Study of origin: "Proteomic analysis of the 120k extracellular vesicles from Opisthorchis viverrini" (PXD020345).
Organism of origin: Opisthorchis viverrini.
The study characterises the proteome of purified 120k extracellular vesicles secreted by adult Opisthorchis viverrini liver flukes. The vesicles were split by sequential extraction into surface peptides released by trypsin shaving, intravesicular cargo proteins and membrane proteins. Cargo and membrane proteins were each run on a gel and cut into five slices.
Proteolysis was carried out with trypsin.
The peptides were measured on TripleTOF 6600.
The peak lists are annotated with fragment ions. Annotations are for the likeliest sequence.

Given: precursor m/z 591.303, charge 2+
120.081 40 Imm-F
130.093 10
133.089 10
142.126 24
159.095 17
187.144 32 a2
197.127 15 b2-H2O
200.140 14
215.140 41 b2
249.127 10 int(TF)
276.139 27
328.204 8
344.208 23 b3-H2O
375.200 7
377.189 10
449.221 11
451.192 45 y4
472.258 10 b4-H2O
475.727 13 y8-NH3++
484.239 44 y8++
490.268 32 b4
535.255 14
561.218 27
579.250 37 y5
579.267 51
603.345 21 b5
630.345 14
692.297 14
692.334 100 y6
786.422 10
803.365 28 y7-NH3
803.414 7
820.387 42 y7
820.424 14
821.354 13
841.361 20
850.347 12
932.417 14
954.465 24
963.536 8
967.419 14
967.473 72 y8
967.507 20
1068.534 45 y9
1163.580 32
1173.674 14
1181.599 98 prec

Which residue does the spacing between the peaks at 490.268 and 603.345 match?
They sit 113.077 apart, and that matches leucine or isoleucine (L/I) (residue mass 113.084).

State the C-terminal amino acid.
Lysine [K].

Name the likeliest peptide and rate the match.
{"LTFQLQSC[+57.0215]GK": "99%"}

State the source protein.
C2 domain-containing protein (T265_13172, A0A074ZSL3), residues 313 to 322.

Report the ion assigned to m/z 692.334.
The ion y6 accounts for m/z 692.334: the last 6 residues (LQSCGK), charge 1+.